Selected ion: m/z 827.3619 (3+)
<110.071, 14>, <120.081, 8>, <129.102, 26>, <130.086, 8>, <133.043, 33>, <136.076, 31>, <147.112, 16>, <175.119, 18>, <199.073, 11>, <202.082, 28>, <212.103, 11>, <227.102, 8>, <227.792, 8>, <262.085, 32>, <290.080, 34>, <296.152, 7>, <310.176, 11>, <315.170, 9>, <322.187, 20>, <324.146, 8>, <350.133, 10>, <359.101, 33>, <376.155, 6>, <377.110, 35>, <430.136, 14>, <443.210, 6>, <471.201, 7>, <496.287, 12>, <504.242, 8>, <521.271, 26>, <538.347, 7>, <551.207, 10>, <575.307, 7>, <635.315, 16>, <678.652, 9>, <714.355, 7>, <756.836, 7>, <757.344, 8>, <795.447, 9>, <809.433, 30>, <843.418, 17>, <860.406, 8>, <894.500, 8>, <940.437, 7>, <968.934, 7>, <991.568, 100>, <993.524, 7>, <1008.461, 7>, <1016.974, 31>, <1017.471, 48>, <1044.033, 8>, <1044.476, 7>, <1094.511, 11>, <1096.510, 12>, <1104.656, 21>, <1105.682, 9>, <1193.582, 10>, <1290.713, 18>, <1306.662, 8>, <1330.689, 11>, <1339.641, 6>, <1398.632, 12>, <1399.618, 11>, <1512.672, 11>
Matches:
#1 C[Carbamidomethyl]ESAPGC[Carbamidomethyl]GVWQ[Deamidated]RPMIDNPNYK - 75%
Precursor neutral mass: 2479.064 Da
Ion assignments:
147.112,y1
310.176,y2
521.271,y4
635.315,y5
1016.974,y17^2+
290.080,b2
377.110,b3
129.102,y1-H2O
130.086,y1-NH3
504.242,y4-NH3
1008.461,y17-NH3^2+
359.101,b3-H2O
430.136,b4-H2O
133.043,a1
262.085,a2
471.201,internal-PGC[Carbamidomethyl]GV
136.076,immonium Y
1017.471,y17^2+ M+1

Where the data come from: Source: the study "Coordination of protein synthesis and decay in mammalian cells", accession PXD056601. The sample comes from Mus musculus. enzyme=trypsin. Setup: Orbitrap Exploris 480, HCD.